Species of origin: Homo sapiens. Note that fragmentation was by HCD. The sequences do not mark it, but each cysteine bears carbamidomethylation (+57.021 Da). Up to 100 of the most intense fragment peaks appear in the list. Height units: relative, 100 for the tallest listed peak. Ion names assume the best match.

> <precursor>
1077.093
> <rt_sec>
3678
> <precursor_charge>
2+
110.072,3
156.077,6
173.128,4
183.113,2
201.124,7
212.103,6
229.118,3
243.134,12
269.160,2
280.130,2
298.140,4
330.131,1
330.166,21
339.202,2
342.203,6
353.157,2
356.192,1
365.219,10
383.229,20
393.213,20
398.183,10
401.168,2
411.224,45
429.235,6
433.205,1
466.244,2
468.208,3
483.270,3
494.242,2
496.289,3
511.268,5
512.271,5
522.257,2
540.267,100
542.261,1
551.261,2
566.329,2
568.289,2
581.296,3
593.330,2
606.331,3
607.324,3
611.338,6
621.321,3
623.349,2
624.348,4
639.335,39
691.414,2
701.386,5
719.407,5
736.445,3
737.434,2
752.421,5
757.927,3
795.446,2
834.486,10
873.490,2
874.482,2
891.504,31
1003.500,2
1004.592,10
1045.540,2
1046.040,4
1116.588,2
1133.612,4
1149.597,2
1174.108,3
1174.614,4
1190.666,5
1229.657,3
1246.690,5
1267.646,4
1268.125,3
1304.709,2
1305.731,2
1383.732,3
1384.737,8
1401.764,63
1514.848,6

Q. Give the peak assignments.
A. 156.077 -> y1 +H; 269.160 -> y2 +L; 496.289 -> y4 +NL; 624.348 -> y5 +Q; 737.434 -> y6 +L; 834.486 -> y7 +P; 891.504 -> y8 +G; 1004.592 -> y9 +L; 1190.666 -> y10 +W; 1304.709 -> y11 +N; 1401.764 -> y12 +P; 701.386 -> y12++; 1514.848 -> y13 +I; 757.927 -> y13++; 298.140 -> b3 +[-17.0265]-QVS; 411.224 -> b4 +L; 540.267 -> b5 +E; 639.335 -> b6 +V; 752.421 -> b7 +I; 1149.597 -> b10 +PNW; 607.324 -> y5-NH3; 874.482 -> y8-NH3; 1384.737 -> y12-NH3; 280.130 -> b3-H2O; 393.213 -> b4-H2O; 522.257 -> b5-H2O; 621.321 -> b6-H2O; 183.113 -> a2; 383.229 -> a4; 512.271 -> a5; 611.338 -> a6; 173.128 -> internal SL-CO; 201.124 -> internal SL; 212.103 -> internal PN; 229.118 -> internal EV; 243.134 -> internal LE; 330.166 -> internal SLE; 339.202 -> internal PLQ; 342.203 -> internal LEV; 356.192 -> internal LQN; 398.183 -> internal PNW; 429.235 -> internal VSLE; 511.268 -> internal IPNW; 566.329 -> internal PLQNL; 568.289 -> internal PNWLG; 110.072 -> imm(H)

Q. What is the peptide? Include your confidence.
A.
  [-17.0265]-QVSLEVIPNWLGPLQNLLH | 99%

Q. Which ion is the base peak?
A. m/z 540.267, ion b5, the first 5 residues (QVSLE), charge 1+.

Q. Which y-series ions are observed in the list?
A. y1, y2, y4, y5, y6, y7, y8, y9, y10, y11, y12 and y13.